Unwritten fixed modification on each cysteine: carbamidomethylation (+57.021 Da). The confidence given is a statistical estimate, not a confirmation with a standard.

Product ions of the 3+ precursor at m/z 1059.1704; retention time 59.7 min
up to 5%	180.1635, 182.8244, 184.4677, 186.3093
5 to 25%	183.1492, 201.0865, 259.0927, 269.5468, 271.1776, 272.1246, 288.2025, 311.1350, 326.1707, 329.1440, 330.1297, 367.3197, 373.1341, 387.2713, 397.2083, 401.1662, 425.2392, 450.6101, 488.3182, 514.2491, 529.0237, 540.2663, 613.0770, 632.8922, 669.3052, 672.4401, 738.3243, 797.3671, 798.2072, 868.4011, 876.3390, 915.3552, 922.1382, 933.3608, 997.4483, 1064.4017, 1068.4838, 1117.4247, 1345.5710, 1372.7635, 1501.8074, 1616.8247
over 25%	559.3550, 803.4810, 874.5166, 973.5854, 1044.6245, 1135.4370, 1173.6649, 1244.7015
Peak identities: 288.2025 -> y2 | 387.2713 -> y3 | 488.3182 -> y4 | 559.3550 -> y5 | 672.4401 -> y6 | 803.4810 -> y7 | 874.5166 -> y8 | 973.5854 -> y9 | 1044.6245 -> y10 | 1173.6649 -> y11 | 1244.7015 -> y12 | 1372.7635 -> y13 | 1501.8074 -> y14 | 1616.8247 -> y15 | 272.1246 -> b3 | 401.1662 -> b4 | 514.2491 -> b5 | 876.3390 -> b8 | 933.3608 -> b9 | 1064.4017 -> b10 | 1135.4370 -> b11 | 1345.5710 -> b13 | 271.1776 -> y2-17 | 915.3552 -> b9-18 | 1117.4247 -> b11-18 | 201.0865 -> AE internal | 259.0927 -> EE internal | 311.1350 -> EQA-18 internal | 326.1707 -> PLD internal | 329.1440 -> EQA internal | 330.1297 -> AEE internal | 373.1341 -> DEQ internal | 397.2083 -> APLD internal | 425.2392 -> PLDV internal | 540.2663 -> PLDVD internal | 669.3052 -> PLDVDE internal
Assignment: AAEEICDSGMAPLDVDEQAEAVAMLATVLR
Reliability: high, 99%
Other candidates: none found
Modifications: only the fixed ones
Elemental formula: C132H219N35O49S3
Bonds covered: 22 of 29
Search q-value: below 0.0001
Protein match: Nucleoporin NUP188 (NUP188, G0SFH5)
Protein's organism: Chaetomium thermophilum
Observed mass: 3174.489 Da
Residues whose order the peaks leave open: A1-E3, C6-S8, P12-L13, D14-V15, L29-R30

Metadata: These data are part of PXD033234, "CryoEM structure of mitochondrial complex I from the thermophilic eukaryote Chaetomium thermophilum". Organism: Thermochaetoides thermophila. Sample conditions: material: purified mitochondrial complex I. The protein sample was treated with trypsin for digestion. Instrument: Orbitrap Fusion Lumos (fragmentation by HCD).